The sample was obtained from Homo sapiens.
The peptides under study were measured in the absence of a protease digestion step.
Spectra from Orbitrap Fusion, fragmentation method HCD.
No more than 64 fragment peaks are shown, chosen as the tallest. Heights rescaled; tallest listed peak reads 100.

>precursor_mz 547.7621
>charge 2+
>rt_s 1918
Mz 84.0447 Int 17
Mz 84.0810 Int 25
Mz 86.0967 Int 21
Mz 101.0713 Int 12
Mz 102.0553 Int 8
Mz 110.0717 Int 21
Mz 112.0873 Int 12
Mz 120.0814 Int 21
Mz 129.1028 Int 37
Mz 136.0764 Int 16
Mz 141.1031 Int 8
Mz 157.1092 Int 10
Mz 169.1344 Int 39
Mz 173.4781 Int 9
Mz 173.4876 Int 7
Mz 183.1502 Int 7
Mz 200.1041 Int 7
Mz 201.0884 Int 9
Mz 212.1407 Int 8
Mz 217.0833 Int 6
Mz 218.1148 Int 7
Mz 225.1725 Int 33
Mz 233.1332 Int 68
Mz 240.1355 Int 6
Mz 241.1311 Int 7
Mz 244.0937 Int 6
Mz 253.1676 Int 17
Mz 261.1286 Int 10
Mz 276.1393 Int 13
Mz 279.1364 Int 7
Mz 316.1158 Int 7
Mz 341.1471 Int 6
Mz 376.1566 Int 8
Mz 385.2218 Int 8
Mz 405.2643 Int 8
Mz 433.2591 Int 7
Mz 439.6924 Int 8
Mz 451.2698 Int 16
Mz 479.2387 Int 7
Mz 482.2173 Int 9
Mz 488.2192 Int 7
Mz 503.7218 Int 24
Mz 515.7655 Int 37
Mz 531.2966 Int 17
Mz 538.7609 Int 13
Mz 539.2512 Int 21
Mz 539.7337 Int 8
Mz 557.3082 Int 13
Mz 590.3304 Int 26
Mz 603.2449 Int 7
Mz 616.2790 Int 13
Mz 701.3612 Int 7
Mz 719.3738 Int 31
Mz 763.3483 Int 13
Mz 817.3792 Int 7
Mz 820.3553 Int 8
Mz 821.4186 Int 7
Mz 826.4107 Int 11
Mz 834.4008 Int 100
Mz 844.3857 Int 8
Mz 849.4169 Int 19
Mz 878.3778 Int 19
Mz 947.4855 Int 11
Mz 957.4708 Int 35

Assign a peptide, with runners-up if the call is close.
M[Oxidation]IDETRNSL [high, 99%]

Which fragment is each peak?
y7 (834.4008); a2 (233.1332); prec-CH4SO++ (515.7655); y6 (719.3738); y5 (590.3304); prec-NH3++ (539.2512); immonium L/I (86.0967); immonium E-H2O (84.0447); prec-H2O++ (538.7609); immonium R-NH3 (112.0873); y8 (947.4855); b2 (261.1286); b8++ (482.2173); b3 (376.1566); immonium E (102.0553); y6-H2O (701.3612); y7-NH3 (817.3792)
Likely interfering peptide: KM[Oxidation]PDQFDQA, 2+, precursor 548.24. Ions: y2 (218.1148); b2 (276.1393); b4 (488.2192); b5 (616.2790); b6 (763.3483); y7 (820.3553); b7 (878.3778)